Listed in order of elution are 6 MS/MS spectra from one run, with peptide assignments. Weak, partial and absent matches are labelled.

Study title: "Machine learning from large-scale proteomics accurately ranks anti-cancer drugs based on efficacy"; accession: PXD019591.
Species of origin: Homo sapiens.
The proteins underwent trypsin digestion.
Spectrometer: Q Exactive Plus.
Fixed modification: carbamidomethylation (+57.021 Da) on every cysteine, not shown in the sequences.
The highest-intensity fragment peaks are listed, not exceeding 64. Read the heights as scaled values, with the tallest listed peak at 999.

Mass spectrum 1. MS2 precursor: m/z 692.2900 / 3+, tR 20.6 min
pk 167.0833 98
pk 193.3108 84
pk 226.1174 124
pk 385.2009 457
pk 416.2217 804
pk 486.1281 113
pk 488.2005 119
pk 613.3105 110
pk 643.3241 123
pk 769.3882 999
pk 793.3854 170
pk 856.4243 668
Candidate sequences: {"AQHNDS(ph)EQTQSPQQPGSR": "40%", "AQHNDSEQT(ph)QSPQQPGSR": "15%", "other": "45%"}
Same sequence; the site is what is uncertain.
Peak assignments for the first candidate: y4 416.2217 | y7 769.3882 | y7++ 385.2009 | y8 856.4243 | internal PQ 226.1174

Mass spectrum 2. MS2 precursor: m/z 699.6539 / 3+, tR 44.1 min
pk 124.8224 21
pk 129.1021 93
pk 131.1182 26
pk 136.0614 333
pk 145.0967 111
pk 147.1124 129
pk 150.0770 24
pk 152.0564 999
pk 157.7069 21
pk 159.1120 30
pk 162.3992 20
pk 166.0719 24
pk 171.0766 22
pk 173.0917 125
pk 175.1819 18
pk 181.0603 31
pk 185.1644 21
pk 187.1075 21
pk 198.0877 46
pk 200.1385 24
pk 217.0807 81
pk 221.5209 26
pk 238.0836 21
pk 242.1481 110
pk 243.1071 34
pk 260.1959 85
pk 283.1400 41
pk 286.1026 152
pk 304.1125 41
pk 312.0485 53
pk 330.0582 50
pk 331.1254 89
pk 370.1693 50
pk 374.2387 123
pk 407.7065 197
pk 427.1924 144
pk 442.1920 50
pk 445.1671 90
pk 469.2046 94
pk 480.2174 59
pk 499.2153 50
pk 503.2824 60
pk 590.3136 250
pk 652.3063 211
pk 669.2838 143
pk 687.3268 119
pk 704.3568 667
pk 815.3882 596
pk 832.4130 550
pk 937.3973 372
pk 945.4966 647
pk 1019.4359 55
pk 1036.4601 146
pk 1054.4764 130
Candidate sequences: {"TAS(ph)QGPQTDSVIQNSENIK": "80%", "TASQGPQT(ph)DSVIQNSENIK": "5%", "TASQGPQTDS(ph)VIQNSENIK": "5%"}
Same sequence; the site is what is uncertain.
Peak assignments for the first candidate: y1 147.1124 | y2 260.1959 | y3 374.2387 | y4 503.2824 | y5 590.3136 | y6 704.3568 | y7 832.4130 | y8 945.4966 | b2 173.0917 | y1-H2O 129.1021 | y6-NH3 687.3268 | y7-NH3 815.3882 | y7-H2O++ 407.7065 | b4-H3PO4 370.1693 | b5-H3PO4 427.1924 | b7-H3PO4 652.3063 | b11-H3PO4 1054.4764 | a2 145.0967 | internal SV-CO 159.1120 | internal SV 187.1075 | internal TD 217.0807 | internal IQ 242.1481 | internal QN 243.1071 | internal QGP 283.1400 | internal TDS-H2O 286.1026 | internal TDS 304.1125 | internal NSE 331.1254 | internal PQTD 442.1920 | internal NSEN 445.1671

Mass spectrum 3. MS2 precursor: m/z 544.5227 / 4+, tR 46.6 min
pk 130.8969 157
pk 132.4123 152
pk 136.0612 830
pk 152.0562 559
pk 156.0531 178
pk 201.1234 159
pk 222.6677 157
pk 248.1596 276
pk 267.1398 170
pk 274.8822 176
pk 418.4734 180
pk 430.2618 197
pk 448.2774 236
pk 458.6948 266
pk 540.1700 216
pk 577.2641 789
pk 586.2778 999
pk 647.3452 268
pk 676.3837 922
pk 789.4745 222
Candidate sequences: {"LSGGHSLHETS(ph)TVLVETVTK": "30%", "LSGGHS(ph)LHETSTVLVETVTK": "25%", "LSGGHSLHET(ph)STVLVETVTK": "15%", "LSGGHSLHETST(ph)VLVETVTK": "15%", "other": "15%"}
Same sequence; the site is what is uncertain.
Peak assignments for the first candidate: y2 248.1596 | y4 448.2774 | y6 676.3837 | y7 789.4745 | b2 201.1234 | y4-H2O 430.2618

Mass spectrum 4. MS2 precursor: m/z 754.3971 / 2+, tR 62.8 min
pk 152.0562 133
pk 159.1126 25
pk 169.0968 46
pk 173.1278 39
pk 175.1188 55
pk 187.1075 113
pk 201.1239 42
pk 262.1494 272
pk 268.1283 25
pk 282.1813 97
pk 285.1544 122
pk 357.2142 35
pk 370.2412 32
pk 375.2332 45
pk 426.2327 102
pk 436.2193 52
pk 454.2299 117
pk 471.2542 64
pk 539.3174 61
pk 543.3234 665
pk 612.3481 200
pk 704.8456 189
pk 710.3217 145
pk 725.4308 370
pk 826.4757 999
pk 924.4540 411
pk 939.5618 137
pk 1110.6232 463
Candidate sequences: {"VSIGNITLS(ph)PAISR": "99%"}
Peak assignments: y1 175.1188 | y2 262.1494 | y3 375.2332 | y5 543.3234 | y6 710.3217 | y8 924.4540 | b2 187.1075 | b4 357.2142 | b5 471.2542 | y6-H3PO4 612.3481 | y7-H3PO4 725.4308 | y8-H3PO4 826.4757 | y9-H3PO4 939.5618 | y11-H3PO4 1110.6232 | b2-H2O 169.0968 | b3-H2O 282.1813 | b5-NH3 454.2299 | a2 159.1126 | internal SI-CO 173.1278 | internal SI 201.1239 | internal IGN 285.1544

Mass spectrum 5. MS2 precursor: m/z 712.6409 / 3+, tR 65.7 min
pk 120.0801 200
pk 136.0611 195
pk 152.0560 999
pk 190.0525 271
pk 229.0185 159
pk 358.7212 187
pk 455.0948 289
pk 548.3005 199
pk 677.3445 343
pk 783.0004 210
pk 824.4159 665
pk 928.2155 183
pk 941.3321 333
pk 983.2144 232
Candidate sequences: {"(ac)-M(ox)ES(ph)PTKEIEEFESNSLK": "80%", "(ac)-M(ox)ESPT(ph)KEIEEFESNSLK": "10%"}
Same sequence; the site is what is uncertain.
Peak assignments for the first candidate: y5 548.3005 | y6 677.3445 | y7 824.4159 | b1 190.0525 | b7 941.3321 | immonium F 120.0801

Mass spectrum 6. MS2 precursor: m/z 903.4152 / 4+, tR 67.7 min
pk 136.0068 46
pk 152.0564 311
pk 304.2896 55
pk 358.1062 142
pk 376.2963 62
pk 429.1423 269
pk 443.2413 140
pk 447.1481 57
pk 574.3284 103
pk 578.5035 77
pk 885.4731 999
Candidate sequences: {"(ac)-MDS(ph)AGQDINLNSPNKGLLSDSMTDVPVDTGVAAR": "30%", "(ac)-MDSAGQDINLNS(ph)PNKGLLSDSMTDVPVDTGVAAR": "20%", "other": "50%"}
Same sequence; the site is what is uncertain.
Peak assignments for the first candidate: y6 574.3284 | y9 885.4731 | y9++ 443.2413 | b3-H3PO4 358.1062 | b4-H3PO4 429.1423